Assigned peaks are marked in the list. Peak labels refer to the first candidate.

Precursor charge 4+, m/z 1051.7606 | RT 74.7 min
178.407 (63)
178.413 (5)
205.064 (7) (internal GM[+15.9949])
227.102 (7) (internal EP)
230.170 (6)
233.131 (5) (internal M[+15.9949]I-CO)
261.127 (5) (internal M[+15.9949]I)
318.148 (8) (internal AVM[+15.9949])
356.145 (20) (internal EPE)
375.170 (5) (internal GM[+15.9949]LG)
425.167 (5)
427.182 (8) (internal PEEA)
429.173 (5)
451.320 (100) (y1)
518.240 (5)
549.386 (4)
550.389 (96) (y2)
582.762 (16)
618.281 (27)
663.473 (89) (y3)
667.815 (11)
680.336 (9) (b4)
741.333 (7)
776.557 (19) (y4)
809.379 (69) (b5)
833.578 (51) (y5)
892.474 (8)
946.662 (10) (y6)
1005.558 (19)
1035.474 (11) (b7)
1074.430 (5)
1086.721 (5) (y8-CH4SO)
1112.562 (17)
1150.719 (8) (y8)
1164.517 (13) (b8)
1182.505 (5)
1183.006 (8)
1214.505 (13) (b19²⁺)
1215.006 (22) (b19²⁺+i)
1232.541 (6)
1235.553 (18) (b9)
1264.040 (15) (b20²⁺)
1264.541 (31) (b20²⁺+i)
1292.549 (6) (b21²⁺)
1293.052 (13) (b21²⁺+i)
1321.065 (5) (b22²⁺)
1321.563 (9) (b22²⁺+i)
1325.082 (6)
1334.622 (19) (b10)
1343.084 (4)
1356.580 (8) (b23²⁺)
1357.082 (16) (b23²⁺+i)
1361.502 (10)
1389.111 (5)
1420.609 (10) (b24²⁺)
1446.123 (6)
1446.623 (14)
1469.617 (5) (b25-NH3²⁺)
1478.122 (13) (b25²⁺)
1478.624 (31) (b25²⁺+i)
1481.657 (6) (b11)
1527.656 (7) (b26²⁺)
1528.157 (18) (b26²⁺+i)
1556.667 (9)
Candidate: [+304.2071]-GTGC[+57.0215]EPEEAVM[+15.9949]IGDDC[+57.0215]RDDVGGAQDVGM[+15.9949]LGILVK[+304.2071] (confident, 99%)
Modified residues: a TMTpro tag on the N-terminus, carbamidomethylation on C4, oxidation on M11, carbamidomethylation on C16, oxidation on M28 and a TMTpro tag on K34; Chemical formula: C161[13C]14H289N43[15N]4O63S4; Error: +1.0 ppm; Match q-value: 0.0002; Source protein: Haloacid dehalogenase-like hydrolase domain-containing protein 2 (HDHD2, Q9H0R4); Location: 191-224; Species: Homo sapiens

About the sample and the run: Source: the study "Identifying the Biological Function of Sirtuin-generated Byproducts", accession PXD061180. Sample species: Homo sapiens. Sample details: strain: HCT116; material: cell lysate; extract: soluble fraction after 48-58 °C heat gradient; multiplexed treatments: water control, O-acetyl-ADP-ribose, ADP-ribose, nicotinamide, NAD, AMP (1 mM each). The digesting enzyme was trypsin. Spectra were acquired by HCD fragmentation; the instrument was Orbitrap Fusion Lumos.